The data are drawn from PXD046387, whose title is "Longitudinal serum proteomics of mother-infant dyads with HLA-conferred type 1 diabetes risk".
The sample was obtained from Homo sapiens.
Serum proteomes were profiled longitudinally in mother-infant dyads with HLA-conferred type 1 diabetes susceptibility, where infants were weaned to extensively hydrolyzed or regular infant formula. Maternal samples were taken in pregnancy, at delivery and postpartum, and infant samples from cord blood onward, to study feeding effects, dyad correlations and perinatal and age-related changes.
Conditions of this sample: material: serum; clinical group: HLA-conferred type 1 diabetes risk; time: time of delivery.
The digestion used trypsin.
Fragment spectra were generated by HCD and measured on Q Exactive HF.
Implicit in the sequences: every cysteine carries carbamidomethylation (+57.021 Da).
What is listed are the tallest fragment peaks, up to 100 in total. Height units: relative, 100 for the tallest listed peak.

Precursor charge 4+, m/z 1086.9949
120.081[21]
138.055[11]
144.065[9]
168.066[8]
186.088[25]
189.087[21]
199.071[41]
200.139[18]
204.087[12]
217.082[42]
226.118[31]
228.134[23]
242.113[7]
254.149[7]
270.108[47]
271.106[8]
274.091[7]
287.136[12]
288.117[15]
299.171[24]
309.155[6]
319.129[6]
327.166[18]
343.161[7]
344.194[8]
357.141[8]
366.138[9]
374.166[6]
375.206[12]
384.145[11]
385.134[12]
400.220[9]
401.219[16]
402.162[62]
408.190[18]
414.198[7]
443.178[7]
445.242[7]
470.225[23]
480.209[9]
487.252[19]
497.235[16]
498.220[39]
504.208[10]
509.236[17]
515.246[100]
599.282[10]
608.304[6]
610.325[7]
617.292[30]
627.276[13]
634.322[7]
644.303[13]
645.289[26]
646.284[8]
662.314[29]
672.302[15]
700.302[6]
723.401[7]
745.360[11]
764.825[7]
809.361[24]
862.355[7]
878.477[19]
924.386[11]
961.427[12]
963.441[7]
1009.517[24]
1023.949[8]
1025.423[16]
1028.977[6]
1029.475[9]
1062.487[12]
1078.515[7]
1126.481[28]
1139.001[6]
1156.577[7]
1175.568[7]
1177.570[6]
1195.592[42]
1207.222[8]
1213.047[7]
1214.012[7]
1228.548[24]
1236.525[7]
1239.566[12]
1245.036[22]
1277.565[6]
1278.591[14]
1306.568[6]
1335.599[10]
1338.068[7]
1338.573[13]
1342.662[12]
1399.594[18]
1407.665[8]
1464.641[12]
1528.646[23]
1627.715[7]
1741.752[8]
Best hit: DTANLFPQTSLTLHMWPDTEGTFNVECLTTDHYTGGM(+15.99)K (confidence 99%)
Chemical formula: C189H282N48O64S3 | Calculated mass: 4343.9450 Da | Error: +1.3 ppm | Share of listed intensity explained: 72% | Bonds covered: 21 of 37 | From protein: Ceruloplasmin (CP, P00450) | Position in protein: 673-710 | Measured neutral mass: 4343.950 Da | Order not shown by the fragments: D1-T2, P7-M15, P17-D18, T19-E20, G21-F23, G35-K38
Interpreted peaks:
408.190 → y(4)
509.236 → y(5)
672.302 → y(6)
809.361 → y(7)
924.386 → y(8)
1025.423 → y(9)
1126.481 → y(10)
1239.566 → y(11)
1399.594 → y(12)
700.302 → y(12)^2
1528.646 → y(13)
764.825 → y(13)^2
1627.715 → y(14)
1741.752 → y(15)
1023.949 → y(18)^2
1139.001 → y(20)^2
1245.036 → y(22)^2
1338.068 → y(23)^2
1228.548 → y(32)^3
1277.565 → y(33)^3
217.082 → b(2)
288.117 → b(3)
402.162 → b(4)
515.246 → b(5)
662.314 → b(6)
344.194 → y(4)-CH4SO
445.242 → y(5)-CH4SO
608.304 → y(6)-CH4SO
745.360 → y(7)-CH4SO
1062.487 → y(10)-CH4SO
1175.568 → y(11)-CH4SO
1335.599 → y(12)-CH4SO
1464.641 → y(13)-CH4SO
1236.525 → y(22)-NH3^2
199.071 → b(2)-H2O
270.108 → b(3)-H2O
384.145 → b(4)-H2O
385.134 → b(4)-NH3
497.235 → b(5)-H2O
498.220 → b(5)-NH3
644.303 → b(6)-H2O
645.289 → b(6)-NH3
189.087 → a(2)
374.166 → a(4)
487.252 → a(5)
634.322 → a(6)
186.088 → int AN
200.139 → int NL-CO
226.118 → int PQ
228.134 → int NL
287.136 → int TAN
299.171 → int ANL
309.155 → int PQT-H2O
327.166 → int PQT
343.161 → int NVE
400.220 → int TANL
414.198 → int PQTS
443.178 → int PDTE
504.208 → int ECLT
120.081 → imm F
1338.573 → y(23)^2+i